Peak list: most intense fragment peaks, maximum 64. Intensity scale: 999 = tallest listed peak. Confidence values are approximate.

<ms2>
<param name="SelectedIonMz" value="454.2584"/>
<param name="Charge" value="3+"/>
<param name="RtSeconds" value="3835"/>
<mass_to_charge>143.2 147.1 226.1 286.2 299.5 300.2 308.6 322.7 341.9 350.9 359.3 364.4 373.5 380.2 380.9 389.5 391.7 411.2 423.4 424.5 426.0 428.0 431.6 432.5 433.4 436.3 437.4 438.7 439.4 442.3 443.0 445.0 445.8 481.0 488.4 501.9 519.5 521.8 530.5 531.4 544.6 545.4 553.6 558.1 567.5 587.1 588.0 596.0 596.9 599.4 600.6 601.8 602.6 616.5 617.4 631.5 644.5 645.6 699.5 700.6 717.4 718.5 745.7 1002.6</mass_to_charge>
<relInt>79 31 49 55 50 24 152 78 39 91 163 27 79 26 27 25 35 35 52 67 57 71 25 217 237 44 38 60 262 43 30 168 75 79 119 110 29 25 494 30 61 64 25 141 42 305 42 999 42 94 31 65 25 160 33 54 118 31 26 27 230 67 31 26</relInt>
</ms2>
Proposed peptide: [Carbamidomethyl]-IMRSVTQEIVK
Reliability: 0.85
Modified residues: carbamidomethylation on the N-terminus; Chemical formula: C58H105N17O18S; Calculated mass: 1359.7544 Da; Precursor mass error: -0.8 ppm; Explained intensity: 53%; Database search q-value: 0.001; From protein: Malate dehydrogenase (mdh, P49814); Protein positions: 103-113; Residues the ladder does not order: R3-S4, I9-K11
Assigned peaks: 143.2 (a1), 308.6 (y5(2+)), 359.3 (y3), 373.5 (b6(2+)), 488.4 (y4), 501.9 (b8(2+)), 530.5 (y9(2+)), 545.4 (b4), 587.1 (y10-18(2+)), 596.0 (y10(2+)), 616.5 (y5), 617.4 (y5 isotope), 644.5 (b5), 645.6 (b5 isotope), 717.4 (y6), 718.5 (y6 isotope), 1002.6 (b8)

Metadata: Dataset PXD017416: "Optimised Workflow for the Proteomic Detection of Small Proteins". Taxon: Bacillus subtilis subsp. subtilis str. 168. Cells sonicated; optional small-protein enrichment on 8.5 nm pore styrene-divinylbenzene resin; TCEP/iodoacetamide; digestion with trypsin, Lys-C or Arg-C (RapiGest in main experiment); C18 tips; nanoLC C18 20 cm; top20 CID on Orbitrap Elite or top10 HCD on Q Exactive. Conditions of this sample: strain: 168 trp+; material: cells; extract: Lys-C digest; method: LTQ Orbitrap Elite, CID. Digestion was done with trypsin. Fragmentation technique: CID. Expect fragment mass errors of up to 0.5 m/z.